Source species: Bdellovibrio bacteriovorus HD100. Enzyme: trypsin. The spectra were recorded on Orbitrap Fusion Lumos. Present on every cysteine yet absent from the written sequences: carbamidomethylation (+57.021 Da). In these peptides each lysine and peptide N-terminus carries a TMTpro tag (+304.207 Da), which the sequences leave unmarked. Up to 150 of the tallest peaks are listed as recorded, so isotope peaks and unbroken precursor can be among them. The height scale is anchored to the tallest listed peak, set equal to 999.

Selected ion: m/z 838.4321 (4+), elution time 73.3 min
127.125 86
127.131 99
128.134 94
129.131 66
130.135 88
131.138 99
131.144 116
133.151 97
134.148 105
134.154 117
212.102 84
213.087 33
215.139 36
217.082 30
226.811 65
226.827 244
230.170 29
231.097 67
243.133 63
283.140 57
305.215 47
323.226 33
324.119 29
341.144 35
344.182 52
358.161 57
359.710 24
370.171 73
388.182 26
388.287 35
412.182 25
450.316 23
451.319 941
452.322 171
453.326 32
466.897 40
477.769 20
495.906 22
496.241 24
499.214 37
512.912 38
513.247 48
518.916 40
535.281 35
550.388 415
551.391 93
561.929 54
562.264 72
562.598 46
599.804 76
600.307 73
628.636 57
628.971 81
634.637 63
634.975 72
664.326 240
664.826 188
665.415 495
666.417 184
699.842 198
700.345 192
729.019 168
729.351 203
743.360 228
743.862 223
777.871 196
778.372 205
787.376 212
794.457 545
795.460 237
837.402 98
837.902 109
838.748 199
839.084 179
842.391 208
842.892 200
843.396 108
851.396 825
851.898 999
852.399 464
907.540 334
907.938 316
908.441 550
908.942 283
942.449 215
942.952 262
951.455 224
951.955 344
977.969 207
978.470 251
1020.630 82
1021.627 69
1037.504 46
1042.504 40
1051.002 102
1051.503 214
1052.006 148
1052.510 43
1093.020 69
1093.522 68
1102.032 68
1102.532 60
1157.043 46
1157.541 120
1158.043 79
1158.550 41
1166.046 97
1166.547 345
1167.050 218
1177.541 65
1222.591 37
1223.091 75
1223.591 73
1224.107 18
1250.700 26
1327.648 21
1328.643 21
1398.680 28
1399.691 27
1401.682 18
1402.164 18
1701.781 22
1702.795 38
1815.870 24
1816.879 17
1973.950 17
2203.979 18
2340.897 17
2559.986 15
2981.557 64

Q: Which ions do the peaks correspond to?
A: 851.898 b13^2+ iso1 | 451.319 y1 | 851.396 b13^2+ | 908.441 b14^2+ iso1 | 794.457 y4 | 665.415 y3 | 852.399 b13^2+ iso2 | 550.388 y2 | 951.955 b15^2+ iso1 | 907.540 y5 | 907.938 b14^2+ | 908.942 b14^2+ iso2 | 942.952 b15-H2O^2+ iso1 | 978.470 b16-H2O^2+ iso1 | 664.326 b9^2+ | 795.460 y4 iso1 | 743.360 b11^2+ | 951.455 b15^2+ | 743.862 b11^2+ iso1 | 942.449 b15-H2O^2+ | 1051.503 b17^2+ iso1 | 842.391 b13-H2O^2+ | 977.969 b16-H2O^2+ | 778.372 b12-H2O^2+ iso1 | 842.892 b13-H2O^2+ iso1 | 699.842 b10^2+ | 777.871 b12-H2O^2+ | 700.345 b10^2+ iso1 | 664.826 b9^2+ iso1 | 666.417 y3 iso1 | 452.322 y1 iso1 | 1052.006 b17^2+ iso2 | 1157.541 b19-NH3^2+ | 134.154 reporter ion | 131.144 reporter ion | 843.396 b13-H2O^2+ iso2 | 134.148 reporter ion | 1051.002 b17^2+ | 131.138 reporter ion | 127.131 reporter ion | 1166.046 b19^2+ | 133.151 reporter ion | 128.134 reporter ion | 551.391 y2 iso1 | 130.135 reporter ion | 127.125 reporter ion | 1020.630 y6 | 1158.043 b19-NH3^2+ iso1 | 599.804 b8^2+ | 1223.091 b20^2+ iso1 | 600.307 b8^2+ iso1 | 1223.591 b20^2+ iso2 | 1021.627 y6 iso1 | 1093.020 b18-NH3^2+ | 1093.522 b18-NH3^2+ iso1 | 231.097 internal TE | 129.131 reporter ion | 243.133 internal EI | 358.161 internal IED | 344.182 internal TEI | 305.215 cleaved tag | 1157.043 b19-H2O^2+ | 1052.510 b17^2+ iso3 | 1158.550 b19-NH3^2+ iso2 | 1702.795 b13 iso1 | 1222.591 b20^2+ | 215.139 internal EI-CO | 535.281 b7^2+ | 213.087 internal TE-H2O | 453.326 y1 iso2 | 217.082 internal SE | 1398.680 b10 | 1399.691 b10 iso1 | 388.182 internal SAQT | 359.710 b4^2+ | 1701.781 b13 | 1327.648 b9 | 1328.643 b9 iso1

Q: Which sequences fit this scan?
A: RGAEYTSEEASSEISAQTEIIEDVK, 99%